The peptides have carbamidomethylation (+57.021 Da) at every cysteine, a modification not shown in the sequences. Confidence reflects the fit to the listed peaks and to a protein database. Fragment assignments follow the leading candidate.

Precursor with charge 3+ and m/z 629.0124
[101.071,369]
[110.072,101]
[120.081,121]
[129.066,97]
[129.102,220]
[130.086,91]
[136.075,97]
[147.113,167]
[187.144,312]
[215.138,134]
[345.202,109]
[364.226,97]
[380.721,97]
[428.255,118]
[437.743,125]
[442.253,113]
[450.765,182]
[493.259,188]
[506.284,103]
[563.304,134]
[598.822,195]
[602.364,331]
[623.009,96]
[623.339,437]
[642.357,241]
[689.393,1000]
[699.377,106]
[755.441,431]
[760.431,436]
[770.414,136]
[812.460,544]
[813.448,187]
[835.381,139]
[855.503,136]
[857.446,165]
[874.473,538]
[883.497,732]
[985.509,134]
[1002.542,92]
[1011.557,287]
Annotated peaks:
- 147.113: y1 +K
- 602.364: y5
- 689.393: y6 +S
- 345.202: y6^2+
- 760.431: y7 +A
- 380.721: y7^2+
- 874.473: y8 +N
- 437.743: y8^2+
- 642.357: b6
- 755.441: b7 +L
- 812.460: b8 +G
- 883.497: b9 +A
- 442.253: b9^2+
- 1011.557: b10 +Q
- 506.284: b10^2+
- 563.304: b11^2+ +N
- 598.822: b12^2+ +A
- 129.102: y1-H2O
- 130.086: y1-NH3
- 857.446: y8-NH3
- 985.509: y9-NH3
- 493.259: y9-NH3^2+
- 855.503: a9
- 623.009: precursor-H2O^3+
- 623.339: precursor-NH3^3+
- 129.066: int. GA
- 101.071: Q immonium
Match: LSVRDALGAQNASGERIK, probability 99%
Formula: C78H137N27O27
Share of listed intensity explained: 80%
Backbone bonds with an ion: 9 of 17
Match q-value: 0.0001
Precursor neutral mass: 1884.015 Da
Order not fixed by the main ion series: L1-A6, G14-I17

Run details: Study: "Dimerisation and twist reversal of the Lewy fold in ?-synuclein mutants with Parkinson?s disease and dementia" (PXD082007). The sample was prepared from Homo sapiens. Recorded for this sample: material: brain; extract: sarkosyl-insoluble fraction; method: label-free LC-MS/MS, Q Exactive Plus. Protein cleavage by trypsin. Fragmentation was carried out by HCD.